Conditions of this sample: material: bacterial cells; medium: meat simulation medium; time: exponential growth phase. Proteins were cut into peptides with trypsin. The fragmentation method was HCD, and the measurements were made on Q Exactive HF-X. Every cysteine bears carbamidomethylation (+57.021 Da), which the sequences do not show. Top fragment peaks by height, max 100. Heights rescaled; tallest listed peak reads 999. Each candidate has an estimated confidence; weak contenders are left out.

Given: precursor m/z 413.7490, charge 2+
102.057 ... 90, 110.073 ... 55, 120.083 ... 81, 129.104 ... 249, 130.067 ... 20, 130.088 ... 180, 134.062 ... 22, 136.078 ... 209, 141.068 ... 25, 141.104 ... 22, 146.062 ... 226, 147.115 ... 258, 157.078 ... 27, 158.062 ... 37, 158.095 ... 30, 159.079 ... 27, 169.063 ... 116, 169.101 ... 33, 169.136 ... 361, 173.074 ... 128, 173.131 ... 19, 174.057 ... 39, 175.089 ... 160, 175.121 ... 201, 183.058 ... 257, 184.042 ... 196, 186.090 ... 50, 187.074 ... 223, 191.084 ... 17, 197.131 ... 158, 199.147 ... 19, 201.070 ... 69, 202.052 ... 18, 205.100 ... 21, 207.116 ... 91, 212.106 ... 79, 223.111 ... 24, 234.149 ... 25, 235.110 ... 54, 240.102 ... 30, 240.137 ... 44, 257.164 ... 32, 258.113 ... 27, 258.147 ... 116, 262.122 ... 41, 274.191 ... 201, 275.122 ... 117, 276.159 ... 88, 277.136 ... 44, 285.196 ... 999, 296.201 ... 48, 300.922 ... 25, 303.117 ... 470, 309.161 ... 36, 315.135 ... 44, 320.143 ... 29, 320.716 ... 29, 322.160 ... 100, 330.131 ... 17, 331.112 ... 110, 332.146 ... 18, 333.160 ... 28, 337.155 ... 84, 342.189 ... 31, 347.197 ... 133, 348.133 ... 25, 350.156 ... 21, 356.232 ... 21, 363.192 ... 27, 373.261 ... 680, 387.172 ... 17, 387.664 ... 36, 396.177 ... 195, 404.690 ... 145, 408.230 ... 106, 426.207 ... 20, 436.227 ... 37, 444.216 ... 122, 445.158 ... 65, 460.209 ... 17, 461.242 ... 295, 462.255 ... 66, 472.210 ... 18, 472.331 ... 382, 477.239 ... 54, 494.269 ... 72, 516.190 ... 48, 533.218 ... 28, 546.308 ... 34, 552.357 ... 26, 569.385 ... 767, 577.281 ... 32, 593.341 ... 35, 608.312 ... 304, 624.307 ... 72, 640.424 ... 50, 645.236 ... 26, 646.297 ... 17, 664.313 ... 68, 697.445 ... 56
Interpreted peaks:
- 102.057: a_1+
- 158.095: y_1-NH3+
- 159.079: a_2+
- 169.063: b_2-H2O+
- 175.121: y_1+
- 187.074: b_2+
- 240.102: b_3-H2O+
- 257.164: y_2-NH3+
- 258.113: b_3+
- 274.191: y_2+
- 285.196: y_5++
- 296.201: PVV internal
- 320.716: y_6++
- 337.155: b_4-H2O+
- 356.232: y_3-NH3+
- 373.261: y_3+
- 436.227: b_5-H2O+
- 472.331: y_4+
- 552.357: y_5-NH3+
- 569.385: y_5+
- 640.424: y_6+
- 697.445: y_7+
Top candidate: EGAPVVVR
Est. probability: 99%
Modifications: none
Molecular formula: C36H63N11O11
Theoretical neutral mass: 825.4709 Da
Share of listed intensity explained: 38%
Bond coverage: 7 of 7
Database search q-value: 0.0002
Measured neutral mass: 825.483 Da
Order not fixed by the main ion series: none